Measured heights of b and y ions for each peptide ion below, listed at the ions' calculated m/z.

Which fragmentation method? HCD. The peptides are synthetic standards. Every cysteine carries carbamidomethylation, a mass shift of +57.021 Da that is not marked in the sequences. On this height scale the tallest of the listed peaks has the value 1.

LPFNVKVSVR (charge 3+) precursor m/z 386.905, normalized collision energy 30
175.119=0.29 <y1>
211.144=0.14 <b2>
274.187=0.13 <y2>
294.695=0.03 <y5^2+>
350.213=0.02 <b6^2+>
358.213=0.08 <b3>
361.219=1.00 <y3>
401.251=0.04 <y7^2+>
443.263=0.04 <b8^2+>
460.288=0.67 <y4>
474.785=0.03 <y8^2+>
523.311=0.20 <y9^2+>
588.383=0.12 <y5>
687.451=0.10 <y6>
801.494=0.19 <y7>
948.562=0.12 <y8>

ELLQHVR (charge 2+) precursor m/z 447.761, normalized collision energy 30
175.119=0.90 <y1>
243.134=0.34 <b2>
270.156=0.07 <y4^2+>
274.187=0.39 <y2>
326.698=0.34 <y5^2+>
383.240=0.07 <y6^2+>
411.246=0.99 <y3>
539.305=1.00 <y4>
652.389=0.95 <y5>
765.473=0.09 <y6>

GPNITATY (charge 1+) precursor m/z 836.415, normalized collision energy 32
155.081=0.12 <b2>
182.081=0.05 <y1>
269.124=1.00 <b3>
283.129=0.21 <y2>
382.208=0.42 <b4>
483.256=0.41 <b5>
554.293=0.27 <b6>
655.341=0.11 <b7>

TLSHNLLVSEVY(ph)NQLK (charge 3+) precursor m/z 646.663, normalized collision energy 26
147.113=0.19 <y1>
215.139=0.08 <b2>
260.197=0.07 <y2>
333.682=0.08 <b6^2+>
388.255=0.03 <y3>
390.224=0.22 <b7^2+>
422.702=0.31 <y6^2+>
439.758=0.14 <b8^2+>
483.274=0.09 <b9^2+>
487.223=0.10 <y7^2+>
502.298=0.13 <y4>
530.739=0.39 <y8^2+>
547.796=0.08 <b10^2+>
553.273=0.06 <b5>
580.273=0.15 <y9^2+>
666.357=0.43 <b6>
745.328=0.91 <y5>
779.441=0.90 <b7>
844.396=0.90 <y6>
862.424=0.07 <y14^2+>
878.509=0.54 <b8>
965.541=0.12 <b9>
973.439=0.18 <y7>
1060.471=1.00 <y8>
1094.584=0.17 <b10>
1159.539=0.44 <y9>

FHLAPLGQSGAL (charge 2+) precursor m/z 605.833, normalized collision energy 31
132.102=1.00 <y1>
203.139=0.41 <y2>
260.160=0.12 <y3>
285.135=0.42 <b2>
340.200=0.04 <b6^2+>
347.193=0.16 <y4>
368.711=0.22 <b7^2+>
398.219=0.45 <b3>
432.740=0.31 <b8^2+>
469.256=0.72 <b4>
504.767=0.27 <b10^2+>
532.273=0.05 <y6>
540.285=0.16 <b11^2+>
566.309=0.09 <b5>
679.393=0.53 <b6>
736.414=0.32 <b7>
742.409=0.24 <y8>
864.473=0.38 <b8>
951.505=0.21 <b9>
1008.526=0.34 <b10>
1079.563=0.27 <b11>

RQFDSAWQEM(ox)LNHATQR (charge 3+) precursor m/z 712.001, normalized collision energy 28
159.092=0.50 <Imm-W>
175.119=0.50 <y1>
404.225=0.25 <y3>
475.262=0.50 <y4>
547.262=0.50 <b4>
558.267=0.25 <y9^2+>
574.760=0.25 <b9^2+>
612.321=0.50 <y5>
705.331=1.00 <b6>
726.364=0.50 <y6>
794.370=0.25 <y13^2+>
839.448=0.50 <y7>
891.411=0.75 <b7>
1019.469=0.25 <b8>
1148.512=0.25 <b9>

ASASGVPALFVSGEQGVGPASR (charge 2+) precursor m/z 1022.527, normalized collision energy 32
159.076=0.01 <b2>
175.119=0.02 <y1>
262.151=0.02 <y2>
374.167=0.05 <b5>
430.241=0.04 <y4>
473.235=0.04 <b6>
487.262=0.11 <y5>
641.325=0.01 <b8>
643.352=0.06 <y7>
771.411=0.06 <y8>
786.412=0.07 <y16^2+>
900.453=0.02 <y9>
957.475=0.13 <y10>
1044.507=0.28 <y11>
1143.575=0.18 <y12>
1290.644=0.26 <y13>
1403.728=0.11 <y14>
1474.765=0.02 <y15>
1571.818=1.00 <y16>
1727.907=0.01 <y18>

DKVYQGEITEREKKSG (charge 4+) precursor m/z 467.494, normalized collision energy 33
163.071=0.07 <y2>
244.129=0.19 <b2>
291.166=0.14 <y3>
312.170=0.02 <y8^3+>
317.663=0.05 <b5^2+>
343.198=0.31 <b3>
346.174=0.02 <b6^2+>
349.865=0.06 <y9^3+>
352.706=0.02 <y6^2+>
411.886=0.03 <y11^3+>
417.227=0.07 <y7^2+>
440.558=0.02 <b11^3+>
467.237=0.13 <b8^2+>
467.751=1.00 <y8^2+>
506.261=0.26 <b4>
524.293=0.80 <y9^2+>
584.648=0.01 <y15^3+>
588.815=0.18 <y10^2+>
617.325=0.80 <y11^2+>
634.320=0.02 <b5>
681.355=0.05 <y12^2+>
691.341=0.05 <b6>
704.405=0.02 <y6>
762.886=0.01 <y13^2+>
820.384=0.04 <b7>
833.448=0.03 <y7>
934.495=0.07 <y8>
1047.579=0.01 <y9>

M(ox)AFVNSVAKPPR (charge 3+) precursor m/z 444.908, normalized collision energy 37
175.119=0.46 <y1>
185.116=0.05 <y3^2+>
219.080=0.11 <b2>
249.163=0.02 <y4^2+>
272.172=0.12 <y2>
284.682=0.01 <y5^2+>
334.216=0.03 <y6^2+>
366.148=0.08 <b3>
369.224=1.00 <y3>
377.732=0.08 <y7^2+>
434.754=0.13 <y8^2+>
465.217=0.02 <b4>
484.288=0.06 <y9^2+>
497.319=0.32 <y4>
557.822=0.03 <y10^2+>
568.357=0.90 <y5>
579.260=0.01 <b5>
593.341=0.02 <y11^2+>
667.425=0.16 <y6>
754.457=0.18 <y7>
868.500=0.22 <y8>
967.568=0.04 <y9>

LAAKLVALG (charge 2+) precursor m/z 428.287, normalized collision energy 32
185.128=0.36 <b2>
189.123=0.33 <y2>
256.166=0.06 <b3>
260.160=0.03 <y3>
298.710=0.01 <b6^2+>
334.229=0.03 <b7^2+>
359.229=0.01 <y4>
384.261=0.19 <b4>
472.313=0.02 <y5>
497.345=0.18 <b5>
596.413=0.35 <b6>
600.408=0.04 <y6>
667.450=1.00 <b7>
671.445=0.15 <y7>
742.482=0.09 <y8>

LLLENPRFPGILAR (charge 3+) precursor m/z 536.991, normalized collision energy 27
227.175=0.14 <b2>
340.259=0.01 <b3>
513.814=0.08 <y9^2+>
570.835=0.12 <y10^2+>
626.398=0.01 <y6>
635.357=0.24 <y11^2+>
691.899=1.00 <y12^2+>
748.441=0.19 <y13^2+>

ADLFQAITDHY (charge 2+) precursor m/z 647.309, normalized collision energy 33
182.081=0.20 <y1>
187.071=0.23 <b2>
300.155=0.66 <b3>
319.140=0.57 <y2>
434.167=0.26 <y3>
447.224=0.10 <b4>
535.215=0.59 <y4>
575.282=0.05 <b5>
646.320=0.06 <b6>
648.299=0.45 <y5>
719.336=1.00 <y6>
847.394=0.50 <y7>
994.463=0.56 <y8>
1107.547=0.08 <y9>

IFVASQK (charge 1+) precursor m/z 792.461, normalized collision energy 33
147.113=0.14 <y1>
261.160=1.00 <b2>
275.171=0.25 <y2>
360.228=0.51 <b3>
362.203=0.63 <y3>
431.265=0.14 <b4>
433.241=0.62 <y4>
518.297=0.06 <b5>
532.309=0.36 <y5>
646.356=0.05 <b6>
679.377=0.14 <y6>